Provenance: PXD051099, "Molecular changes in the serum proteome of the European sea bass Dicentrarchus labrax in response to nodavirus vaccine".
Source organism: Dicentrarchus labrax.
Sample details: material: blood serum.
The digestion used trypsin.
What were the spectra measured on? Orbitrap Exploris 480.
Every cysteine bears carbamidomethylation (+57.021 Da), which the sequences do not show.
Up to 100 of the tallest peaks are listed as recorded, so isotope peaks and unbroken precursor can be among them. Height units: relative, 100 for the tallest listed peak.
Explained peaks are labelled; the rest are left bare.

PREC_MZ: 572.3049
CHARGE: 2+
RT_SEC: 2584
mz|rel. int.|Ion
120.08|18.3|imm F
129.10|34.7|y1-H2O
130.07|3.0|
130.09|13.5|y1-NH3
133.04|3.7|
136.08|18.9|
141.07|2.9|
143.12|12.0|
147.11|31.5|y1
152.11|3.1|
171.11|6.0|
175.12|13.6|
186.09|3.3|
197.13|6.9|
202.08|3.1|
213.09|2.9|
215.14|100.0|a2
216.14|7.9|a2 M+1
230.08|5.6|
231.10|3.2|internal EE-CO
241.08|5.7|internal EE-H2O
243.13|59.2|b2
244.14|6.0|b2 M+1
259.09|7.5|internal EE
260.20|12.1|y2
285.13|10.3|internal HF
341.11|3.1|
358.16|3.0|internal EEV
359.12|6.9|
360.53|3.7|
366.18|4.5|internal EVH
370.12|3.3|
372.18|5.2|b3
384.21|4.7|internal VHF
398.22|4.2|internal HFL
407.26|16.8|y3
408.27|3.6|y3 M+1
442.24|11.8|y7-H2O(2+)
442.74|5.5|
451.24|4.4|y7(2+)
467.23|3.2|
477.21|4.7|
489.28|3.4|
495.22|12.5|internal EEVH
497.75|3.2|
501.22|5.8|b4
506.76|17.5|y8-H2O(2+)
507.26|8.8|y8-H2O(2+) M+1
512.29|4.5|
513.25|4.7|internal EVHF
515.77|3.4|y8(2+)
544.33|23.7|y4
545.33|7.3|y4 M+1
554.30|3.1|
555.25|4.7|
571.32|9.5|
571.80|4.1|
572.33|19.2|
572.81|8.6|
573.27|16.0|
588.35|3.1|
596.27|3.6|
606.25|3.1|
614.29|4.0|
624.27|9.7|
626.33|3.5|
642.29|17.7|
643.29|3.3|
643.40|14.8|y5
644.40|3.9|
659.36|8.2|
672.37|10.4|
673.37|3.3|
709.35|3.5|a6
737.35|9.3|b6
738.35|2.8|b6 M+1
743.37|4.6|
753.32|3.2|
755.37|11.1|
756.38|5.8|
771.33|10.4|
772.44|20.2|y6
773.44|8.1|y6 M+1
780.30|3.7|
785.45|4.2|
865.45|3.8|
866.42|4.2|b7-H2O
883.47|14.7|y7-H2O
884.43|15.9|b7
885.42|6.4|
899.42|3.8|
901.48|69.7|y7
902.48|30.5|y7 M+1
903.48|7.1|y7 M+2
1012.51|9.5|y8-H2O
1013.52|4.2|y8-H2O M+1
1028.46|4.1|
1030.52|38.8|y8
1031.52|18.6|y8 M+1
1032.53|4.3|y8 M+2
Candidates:
#1 LEEEVHFLK - 0.99
Theoretical neutral mass: 1142.5972 Da
Cleavages seen: 8 of 8
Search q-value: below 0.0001
Protein match: C-type lectin domain-containing protein (LOC127366840, A0A8C4DX03)
Residues: 34-42
Protein's organism: Dicentrarchus labrax
Precursor neutral mass: 1142.595 Da
Order not fixed by the main ion series: none